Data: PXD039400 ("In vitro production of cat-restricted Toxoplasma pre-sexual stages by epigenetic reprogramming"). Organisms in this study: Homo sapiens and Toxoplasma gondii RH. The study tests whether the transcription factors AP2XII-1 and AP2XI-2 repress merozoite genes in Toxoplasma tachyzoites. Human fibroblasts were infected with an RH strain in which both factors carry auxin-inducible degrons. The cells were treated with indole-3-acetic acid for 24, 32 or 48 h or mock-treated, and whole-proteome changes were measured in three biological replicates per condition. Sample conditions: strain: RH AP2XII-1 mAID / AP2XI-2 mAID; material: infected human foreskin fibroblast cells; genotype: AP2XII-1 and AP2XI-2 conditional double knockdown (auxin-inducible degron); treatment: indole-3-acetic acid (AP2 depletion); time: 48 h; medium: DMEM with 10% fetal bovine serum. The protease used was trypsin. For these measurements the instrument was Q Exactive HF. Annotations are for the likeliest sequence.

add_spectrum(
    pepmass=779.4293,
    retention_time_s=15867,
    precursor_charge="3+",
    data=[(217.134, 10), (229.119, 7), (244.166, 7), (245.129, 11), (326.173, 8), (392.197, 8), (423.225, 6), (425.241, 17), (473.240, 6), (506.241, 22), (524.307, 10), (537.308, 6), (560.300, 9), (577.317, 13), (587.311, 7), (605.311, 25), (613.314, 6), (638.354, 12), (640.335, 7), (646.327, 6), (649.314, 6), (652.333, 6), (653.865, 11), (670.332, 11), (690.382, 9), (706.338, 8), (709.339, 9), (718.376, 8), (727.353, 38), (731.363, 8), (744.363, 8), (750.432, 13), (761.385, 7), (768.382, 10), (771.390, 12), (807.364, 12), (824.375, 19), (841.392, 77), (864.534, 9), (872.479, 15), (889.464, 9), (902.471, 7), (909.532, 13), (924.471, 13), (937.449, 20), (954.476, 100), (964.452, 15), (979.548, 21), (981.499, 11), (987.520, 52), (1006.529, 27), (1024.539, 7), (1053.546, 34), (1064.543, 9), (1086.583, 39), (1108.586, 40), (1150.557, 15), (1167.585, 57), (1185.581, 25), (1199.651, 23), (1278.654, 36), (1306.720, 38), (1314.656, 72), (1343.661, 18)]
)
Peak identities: y2 +PK = 244.166, y8 = 872.479, y9 +D = 987.520, y10 +V = 1086.583, y11 +L = 1199.651, b2 +VE = 229.119, b6 = 670.332, b7 +G = 727.353, b10 +PVT = 1024.539, b5-H2O = 537.308, b6-H2O = 652.333, b7-H2O = 709.339, b10-H2O = 1006.529
Match: VELVNDGPVTILVDSTQAQLPK, probable
Modifications: none
Precursor error: +1.1 ppm
Share of listed intensity explained: 21%
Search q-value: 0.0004
Taxon: Toxoplasma gondii